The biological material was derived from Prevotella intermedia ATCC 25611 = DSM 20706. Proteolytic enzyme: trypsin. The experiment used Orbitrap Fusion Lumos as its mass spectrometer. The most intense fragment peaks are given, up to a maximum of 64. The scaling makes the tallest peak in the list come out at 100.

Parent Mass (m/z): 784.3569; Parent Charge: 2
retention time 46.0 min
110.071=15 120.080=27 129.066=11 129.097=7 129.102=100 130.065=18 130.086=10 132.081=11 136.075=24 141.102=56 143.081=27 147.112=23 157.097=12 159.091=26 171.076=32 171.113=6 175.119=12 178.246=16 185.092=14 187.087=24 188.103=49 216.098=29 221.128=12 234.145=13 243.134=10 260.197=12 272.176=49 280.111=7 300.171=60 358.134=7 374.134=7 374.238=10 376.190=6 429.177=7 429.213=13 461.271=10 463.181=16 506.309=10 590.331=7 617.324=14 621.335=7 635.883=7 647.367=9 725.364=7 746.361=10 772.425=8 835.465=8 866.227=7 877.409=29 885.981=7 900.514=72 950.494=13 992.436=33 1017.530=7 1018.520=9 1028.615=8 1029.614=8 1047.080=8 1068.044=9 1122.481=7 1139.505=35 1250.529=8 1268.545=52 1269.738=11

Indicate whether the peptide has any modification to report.
No modification to report.

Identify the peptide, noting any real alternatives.
LWEFDMENENIK
How sure: 99%
Runners-up: none

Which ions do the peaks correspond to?
m/z 129.102: y1-H2O
m/z 300.171: b2
m/z 1268.545: y10
m/z 272.176: a2
m/z 1139.505: y9
m/z 992.436: y8
m/z 877.409: y7
m/z 120.080: immonium F
m/z 159.091: immonium W
m/z 147.112: y1
m/z 617.324: y5
m/z 429.213: b3
m/z 260.197: y2
m/z 130.086: y1-NH3
m/z 374.238: y3
m/z 746.361: y6
m/z 1250.529: y10-H2O
m/z 1122.481: y9-NH3
m/z 358.134: NEN internal

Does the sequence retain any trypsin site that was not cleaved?
No.

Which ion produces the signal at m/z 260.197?
m/z 260.197 is labelled y2, which refers to the last 2 residues (IK), charge 1+.

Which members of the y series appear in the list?
y1, y2, y3, y5, y6, y7, y8, y9 and y10.